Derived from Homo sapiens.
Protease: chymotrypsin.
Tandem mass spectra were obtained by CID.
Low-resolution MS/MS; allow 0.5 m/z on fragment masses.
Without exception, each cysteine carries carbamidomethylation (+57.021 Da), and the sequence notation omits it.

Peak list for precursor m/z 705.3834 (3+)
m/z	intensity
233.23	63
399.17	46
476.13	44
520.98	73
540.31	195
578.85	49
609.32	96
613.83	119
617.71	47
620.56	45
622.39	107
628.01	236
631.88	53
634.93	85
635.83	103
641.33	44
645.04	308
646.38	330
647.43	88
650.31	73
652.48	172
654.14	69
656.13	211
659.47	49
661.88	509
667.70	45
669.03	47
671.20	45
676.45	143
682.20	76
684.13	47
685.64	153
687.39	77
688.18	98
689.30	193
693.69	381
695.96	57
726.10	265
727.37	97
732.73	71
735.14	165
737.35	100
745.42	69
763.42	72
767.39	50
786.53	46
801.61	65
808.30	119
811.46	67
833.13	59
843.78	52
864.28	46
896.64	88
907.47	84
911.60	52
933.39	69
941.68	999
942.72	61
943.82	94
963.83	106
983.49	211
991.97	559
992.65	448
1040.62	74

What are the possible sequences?
IDDLKDQIVDLTVGNNKTL 99%

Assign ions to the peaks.
941.68 -> b17++ or b8 | 991.97 -> b18++ | 661.88 -> b18+++ | 646.38 -> y6 | 726.10 -> b13-H2O++ | 983.49 -> b18-NH3++ or b18-H2O++ | 735.14 -> b13++ | 685.64 -> b12++ | 676.45 -> b12-H2O++ | 727.37 -> y7-H2O | 943.82 -> y17++ | 647.43 -> y6 isotope | 634.93 -> b11++ or y12-H2O++ | 1040.62 -> b9 | 520.98 -> b9++ | 763.42 -> b14++ | 745.42 -> y7 | 233.23 -> y2

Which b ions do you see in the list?
b9, b12, b13, b14 and b18.

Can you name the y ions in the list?
y2, y6, y7 and y17.

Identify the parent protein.
Keratin, type I cytoskeletal 9 (KRT9, P35527), residues 208 to 226.

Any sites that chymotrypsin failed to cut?
Missed sites: 2, after L4 and L11.